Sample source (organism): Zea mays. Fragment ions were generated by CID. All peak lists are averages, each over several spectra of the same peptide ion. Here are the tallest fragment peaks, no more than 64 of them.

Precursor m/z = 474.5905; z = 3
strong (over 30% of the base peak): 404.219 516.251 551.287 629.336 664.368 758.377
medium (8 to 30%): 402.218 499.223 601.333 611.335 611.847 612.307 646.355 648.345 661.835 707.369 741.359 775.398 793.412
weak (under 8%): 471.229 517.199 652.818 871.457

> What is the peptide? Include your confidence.
KLC[Carbamidomethyl]NLELFTQR
Assignment confidence: firm, 99%

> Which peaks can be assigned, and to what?
404.219 -> y3, 499.223 -> b4-NH3, 516.251 -> b4, 517.199 -> internal C[Carbamidomethyl]NLE, 551.287 -> y4, 601.333 -> a5, 612.307 -> b5-NH3, 629.336 -> b5, 646.355 -> y5-H2O, 664.368 -> y5, 741.359 -> b6-NH3, 758.377 -> b6, 775.398 -> y6-H2O, 793.412 -> y6, 871.457 -> b7

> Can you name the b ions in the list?
b4, b5, b6 and b7.

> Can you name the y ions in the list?
y3, y4, y5 and y6.